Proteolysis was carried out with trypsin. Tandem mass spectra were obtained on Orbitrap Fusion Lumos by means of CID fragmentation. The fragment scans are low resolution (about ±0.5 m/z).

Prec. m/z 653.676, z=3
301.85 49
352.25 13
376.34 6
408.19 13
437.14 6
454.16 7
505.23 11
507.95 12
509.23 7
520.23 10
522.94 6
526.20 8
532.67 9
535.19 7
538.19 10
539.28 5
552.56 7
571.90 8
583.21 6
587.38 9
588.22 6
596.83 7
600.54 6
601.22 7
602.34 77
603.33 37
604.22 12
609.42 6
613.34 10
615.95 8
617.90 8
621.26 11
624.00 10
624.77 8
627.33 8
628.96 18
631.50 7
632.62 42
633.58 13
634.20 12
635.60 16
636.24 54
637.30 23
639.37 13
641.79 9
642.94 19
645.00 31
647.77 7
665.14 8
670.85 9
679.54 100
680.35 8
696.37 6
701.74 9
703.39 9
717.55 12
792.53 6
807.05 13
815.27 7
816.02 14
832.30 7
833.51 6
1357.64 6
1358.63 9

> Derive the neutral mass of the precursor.
Using (m/z − 1.00728) × 3, the mass is 1958.006 Da.

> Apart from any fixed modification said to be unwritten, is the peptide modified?
Yes, the peptide carries a TMT 6/10/11-plex tag on K16.

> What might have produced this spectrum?
ESLPVSGEESQLTPEK(+229.16)
Estimated confidence: 0.99

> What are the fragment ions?
679.54 is b(13)^2+, 602.34 is y(3), 636.24 is y(9)-H2O^2+, 301.85 is y(3)^2+, 603.33 is y(3) isotope, 645.00 is y(9)^2+, 628.96 is b(12)^2+, 352.25 is y(4)^2+, 717.55 is y(11)^2+, 505.23 is y(2), 613.34 is b(6), 703.39 is y(4), 526.20 is b(5), 815.27 is y(13)^2+, 647.77 is precursor-H2O^3+, 376.34 is y(1), 1357.64 is b(13), 792.53 is b(15)^2+